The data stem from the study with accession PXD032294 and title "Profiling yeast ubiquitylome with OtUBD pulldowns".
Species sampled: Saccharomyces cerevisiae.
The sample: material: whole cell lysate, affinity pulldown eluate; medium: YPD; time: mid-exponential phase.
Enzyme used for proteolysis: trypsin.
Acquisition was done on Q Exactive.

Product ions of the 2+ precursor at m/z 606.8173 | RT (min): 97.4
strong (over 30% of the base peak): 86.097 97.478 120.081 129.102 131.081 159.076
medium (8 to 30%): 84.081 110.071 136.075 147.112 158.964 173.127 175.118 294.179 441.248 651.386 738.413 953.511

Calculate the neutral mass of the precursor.
1211.620 Da, from (m/z − 1.00728) × 2.

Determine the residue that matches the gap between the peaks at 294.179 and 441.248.
That is a gap of 147.069, so it matches phenylalanine (F) (residue mass 147.068).

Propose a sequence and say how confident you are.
{"SATSQSPIFFK": "99%"}

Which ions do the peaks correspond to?
K-17 immonium 84.081 | L/I immonium 86.097 | F immonium 120.081 | y(1)-18 129.102 | a(2) 131.081 | y(1) 147.112 | b(2) 159.076 | y(2) 294.179 | y(3) 441.248 | y(5) 651.386 | y(6) 738.413 | y(8) 953.511

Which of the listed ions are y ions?
y1, y2, y3, y5, y6 and y8.

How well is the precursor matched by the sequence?
Theoretical m/z 606.8166; mass error +1.2 ppm.

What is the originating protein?
U3 small nucleolar RNA-associated protein 10 (UTP10, P42945), residues 1492 to 1502.

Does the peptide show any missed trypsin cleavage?
Zero.